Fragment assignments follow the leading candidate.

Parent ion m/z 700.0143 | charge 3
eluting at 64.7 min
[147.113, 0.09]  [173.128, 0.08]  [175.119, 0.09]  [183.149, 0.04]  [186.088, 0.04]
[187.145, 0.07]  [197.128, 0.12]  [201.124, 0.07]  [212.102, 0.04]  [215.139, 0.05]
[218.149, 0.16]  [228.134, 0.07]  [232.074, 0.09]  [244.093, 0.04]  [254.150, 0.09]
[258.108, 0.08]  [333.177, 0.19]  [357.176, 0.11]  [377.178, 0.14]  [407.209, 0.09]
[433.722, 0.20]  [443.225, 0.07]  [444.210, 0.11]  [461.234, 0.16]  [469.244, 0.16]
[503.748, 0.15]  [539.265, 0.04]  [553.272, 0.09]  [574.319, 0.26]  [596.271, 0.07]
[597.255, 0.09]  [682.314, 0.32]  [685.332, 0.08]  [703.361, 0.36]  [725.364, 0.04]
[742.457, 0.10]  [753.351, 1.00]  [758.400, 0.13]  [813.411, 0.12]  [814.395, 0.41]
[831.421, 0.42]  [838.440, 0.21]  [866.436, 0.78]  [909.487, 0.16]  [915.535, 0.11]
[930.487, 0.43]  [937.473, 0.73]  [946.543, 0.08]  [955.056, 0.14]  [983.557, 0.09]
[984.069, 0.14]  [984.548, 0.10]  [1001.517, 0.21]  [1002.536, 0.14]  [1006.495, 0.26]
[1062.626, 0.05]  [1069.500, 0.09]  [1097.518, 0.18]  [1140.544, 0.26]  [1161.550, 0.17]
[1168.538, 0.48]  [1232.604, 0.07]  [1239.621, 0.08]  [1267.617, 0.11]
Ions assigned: y1 175.12 | y5 682.31 | y6 753.35 | y6^2 377.18 | y7 866.44 | y7^2 433.72 | y8 937.47 | y8^2 469.24 | b10 1232.60 | IAD(+57.02) internal 357.18
Rank 1: RHEMPPHIYAIAD(+57.02)TAYR - very low, 35% / another sequence or form - medium, 65%
Observed mass: 2097.021 Da

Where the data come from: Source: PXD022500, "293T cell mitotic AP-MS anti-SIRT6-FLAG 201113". The sample under study is from Homo sapiens. Recorded for this sample: strain: HEK293T; material: cells; treatment: paclitaxel (mitotic arrest); time: mitosis; medium: DMEM with 10% fetal bovine serum; extract: anti-FLAG immunoprecipitation, in-gel digest. The protein sample was treated with trypsin for digestion. The mass spectrometer used was Q Exactive HF, with HCD as the fragmentation method.